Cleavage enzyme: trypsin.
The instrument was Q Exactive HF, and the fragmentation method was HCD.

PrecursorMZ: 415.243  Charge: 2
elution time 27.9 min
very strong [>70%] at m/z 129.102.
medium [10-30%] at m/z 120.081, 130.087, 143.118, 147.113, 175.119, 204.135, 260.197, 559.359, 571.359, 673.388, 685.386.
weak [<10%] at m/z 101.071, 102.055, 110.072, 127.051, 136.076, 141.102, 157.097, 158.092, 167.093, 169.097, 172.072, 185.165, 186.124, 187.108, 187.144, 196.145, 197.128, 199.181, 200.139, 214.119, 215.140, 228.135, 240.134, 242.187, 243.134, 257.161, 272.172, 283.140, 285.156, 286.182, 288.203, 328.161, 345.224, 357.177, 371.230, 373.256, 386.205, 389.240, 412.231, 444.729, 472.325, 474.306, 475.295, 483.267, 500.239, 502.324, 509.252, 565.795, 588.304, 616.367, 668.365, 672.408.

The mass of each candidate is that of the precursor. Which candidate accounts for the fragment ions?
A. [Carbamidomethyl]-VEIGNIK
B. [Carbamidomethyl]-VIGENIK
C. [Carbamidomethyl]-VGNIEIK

The answer is C. In terms of matched b and y ions, the counts are 4 for A, 4 for B and 9 for C.

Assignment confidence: fairly confident, 90%
Assigned peaks: 129.102 (a1) | 673.388 (y6) | 260.197 (y2) | 147.113 (y1) | 130.087 (y1-NH3) | 285.156 (internal-GNI) | 371.230 (y3-H2O) | 616.367 (y5) | 186.124 (a2) | 328.161 (b3) | 357.177 (internal-NIE) | 389.240 (y3) | 157.097 (b1) | 102.055 (immonium E) | 242.187 (y2-H2O) | 214.119 (b2) | 502.324 (y4)